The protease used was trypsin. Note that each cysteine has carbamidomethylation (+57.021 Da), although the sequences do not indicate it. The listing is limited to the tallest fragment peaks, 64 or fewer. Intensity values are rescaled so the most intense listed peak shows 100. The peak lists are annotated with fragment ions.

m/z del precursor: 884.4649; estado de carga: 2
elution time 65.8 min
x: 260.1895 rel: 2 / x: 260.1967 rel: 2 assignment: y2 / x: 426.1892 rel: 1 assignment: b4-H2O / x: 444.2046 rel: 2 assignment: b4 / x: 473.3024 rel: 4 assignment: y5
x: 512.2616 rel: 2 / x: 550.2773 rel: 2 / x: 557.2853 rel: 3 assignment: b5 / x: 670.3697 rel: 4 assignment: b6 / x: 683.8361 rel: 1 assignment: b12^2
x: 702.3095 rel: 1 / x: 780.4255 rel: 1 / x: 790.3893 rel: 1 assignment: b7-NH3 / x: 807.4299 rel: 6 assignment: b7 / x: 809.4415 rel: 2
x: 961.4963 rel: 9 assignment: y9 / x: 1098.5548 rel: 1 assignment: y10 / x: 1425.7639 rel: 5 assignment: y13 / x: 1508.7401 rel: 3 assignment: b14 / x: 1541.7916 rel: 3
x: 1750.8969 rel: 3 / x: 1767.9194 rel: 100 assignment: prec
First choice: NLDTLLHPQ(+0.98)FDAAALK (good)
PTMs: deamidation on Q9
Cleavages seen: 8 of 15
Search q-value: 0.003
Precursor neutral mass: 1766.915 Da